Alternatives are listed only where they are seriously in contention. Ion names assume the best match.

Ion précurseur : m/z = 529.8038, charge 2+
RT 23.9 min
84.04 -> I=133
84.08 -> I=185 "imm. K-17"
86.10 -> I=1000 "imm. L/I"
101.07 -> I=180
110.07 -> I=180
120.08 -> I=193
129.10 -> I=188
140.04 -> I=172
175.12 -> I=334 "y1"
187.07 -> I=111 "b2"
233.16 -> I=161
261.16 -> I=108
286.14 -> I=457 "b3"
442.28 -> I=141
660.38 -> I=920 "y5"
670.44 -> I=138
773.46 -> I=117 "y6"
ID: ADVLPYKPR - confident
Molecular formula: C49H79N13O13; Monoisotopic mass: 1057.5920 Da; Mass error: +1.0 ppm; Share of listed intensity explained: 66%; Cleavages seen: 4 of 8; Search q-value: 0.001; Neutral mass: 1057.593 Da; Residues the ladder does not order: A1-D2, P5-P8

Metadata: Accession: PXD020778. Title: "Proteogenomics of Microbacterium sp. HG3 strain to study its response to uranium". Sampled organism(s): Microbacterium sp. The proteins had been digested by trypsin. Mass spectrometer: Q Exactive HF.